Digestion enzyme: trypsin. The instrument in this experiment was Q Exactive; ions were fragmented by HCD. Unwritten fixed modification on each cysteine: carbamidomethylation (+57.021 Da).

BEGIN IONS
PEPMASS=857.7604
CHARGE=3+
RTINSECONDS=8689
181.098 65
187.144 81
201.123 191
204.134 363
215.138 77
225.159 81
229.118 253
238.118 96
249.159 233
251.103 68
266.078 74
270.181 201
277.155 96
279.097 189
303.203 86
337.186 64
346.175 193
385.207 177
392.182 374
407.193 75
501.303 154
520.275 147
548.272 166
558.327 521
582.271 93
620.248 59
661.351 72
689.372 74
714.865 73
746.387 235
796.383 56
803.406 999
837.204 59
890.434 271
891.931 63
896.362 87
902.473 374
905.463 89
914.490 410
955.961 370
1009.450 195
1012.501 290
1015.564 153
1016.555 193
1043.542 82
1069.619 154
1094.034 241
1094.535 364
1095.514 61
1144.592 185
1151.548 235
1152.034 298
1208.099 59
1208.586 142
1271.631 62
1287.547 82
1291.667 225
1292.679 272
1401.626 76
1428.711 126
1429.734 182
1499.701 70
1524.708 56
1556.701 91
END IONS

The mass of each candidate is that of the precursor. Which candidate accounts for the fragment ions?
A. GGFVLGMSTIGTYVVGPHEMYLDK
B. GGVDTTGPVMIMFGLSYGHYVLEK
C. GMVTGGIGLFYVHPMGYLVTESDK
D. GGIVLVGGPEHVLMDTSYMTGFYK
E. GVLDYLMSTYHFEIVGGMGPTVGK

E (GVLDYLMSTYHFEIVGGMGPTVGK).

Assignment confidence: 99%
Peak annotations: 204.134 y2 +GK, 303.203 y3 +V, 501.303 y5 +PT, 558.327 y6 +G, 689.372 y7 +M, 746.387 y8 +G, 803.406 y9 +G, 902.473 y10 +V, 1015.564 y11 +I, 1144.592 y12 +E, 1291.667 y13 +F, 1428.711 y14 +H, 714.865 y14(2+), 890.434 y17(2+) +STY, 955.961 y18(2+) +M, 1012.501 y19(2+) +L, 1094.034 y20(2+) +Y, 1151.548 y21(2+) +D, 1208.099 y22(2+) +L, 270.181 b3 +GVL, 385.207 b4 +D, 548.272 b5 +Y, 661.351 b6 +L, 1556.701 b13, 520.275 a5, 201.123 int TV, 229.118 int LD, 249.159 int YL-CO, 251.103 int DY-CO, 277.155 int YL, 279.097 int DY, 392.182 int LDY, 1094.535 y20(2+) M+1, 1292.679 y13 M+1